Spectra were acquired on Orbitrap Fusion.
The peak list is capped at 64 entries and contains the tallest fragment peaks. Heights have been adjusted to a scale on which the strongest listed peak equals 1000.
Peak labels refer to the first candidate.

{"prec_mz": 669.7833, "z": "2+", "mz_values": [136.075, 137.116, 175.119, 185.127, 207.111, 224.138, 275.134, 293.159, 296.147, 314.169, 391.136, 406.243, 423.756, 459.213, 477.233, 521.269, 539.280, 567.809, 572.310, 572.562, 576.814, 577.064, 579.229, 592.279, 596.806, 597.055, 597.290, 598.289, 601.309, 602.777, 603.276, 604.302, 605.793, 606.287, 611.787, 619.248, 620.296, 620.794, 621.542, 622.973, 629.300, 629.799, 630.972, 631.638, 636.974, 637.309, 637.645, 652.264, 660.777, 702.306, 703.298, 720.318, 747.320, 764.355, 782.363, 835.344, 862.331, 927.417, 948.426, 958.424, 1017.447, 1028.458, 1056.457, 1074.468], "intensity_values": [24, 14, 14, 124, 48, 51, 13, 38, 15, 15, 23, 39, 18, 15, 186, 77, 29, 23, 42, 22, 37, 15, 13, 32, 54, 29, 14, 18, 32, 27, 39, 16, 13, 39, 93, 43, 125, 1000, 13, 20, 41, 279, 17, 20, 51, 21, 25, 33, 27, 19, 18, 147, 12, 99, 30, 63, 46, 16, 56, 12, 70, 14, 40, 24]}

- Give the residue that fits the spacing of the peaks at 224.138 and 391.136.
  The spacing comes out at 166.998. That corresponds to serine (S) with phosphorylation, residue mass 166.998.

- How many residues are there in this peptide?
  10 residues in total.

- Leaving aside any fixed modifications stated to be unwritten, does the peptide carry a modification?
  Yes, this peptide has a heavy SILAC label on R2, phosphorylation on S3 and a heavy SILAC label on R10.

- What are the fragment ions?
  136.08 (imm. Y); 185.13 (y1); 207.11 (b2-NH3); 224.14 (b2); 293.16 (b3-H3PO4); 314.17 (y2); 391.14 (b3); 406.24 (b4-H3PO4); 477.23 (y3); 521.27 (b5-H3PO4); 619.25 (b5); 620.79 (p-H3PO4²⁺); 660.78 (p-H2O²⁺); 702.31 (y5-H2O); 703.30 (y5-NH3); 720.32 (y5); 764.36 (b7-H3PO4); 835.34 (y6); 862.33 (b7); 927.42 (b8-H3PO4); 948.43 (y7); 1017.45 (y8-H3PO4); 1056.46 (b9-H3PO4)

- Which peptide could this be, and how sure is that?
  GR[+10.0083]S[+79.9663]IDQDYER[+10.0083]
How sure: 99%
Lower-ranked matches: nothing close

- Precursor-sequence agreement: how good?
  The calculated m/z comes out at 669.7831, for an error of +0.3 ppm.

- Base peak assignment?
  The ion p-H3PO4²⁺ gives the peak at m/z 620.794; it corresponds to the whole peptide after loss of phosphoric acid.

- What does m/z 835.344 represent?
  m/z 835.344 represents y6, namely the last 6 residues (DQDYER), charge 1+.

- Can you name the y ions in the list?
  y1, y2, y3, y5, y6 and y7.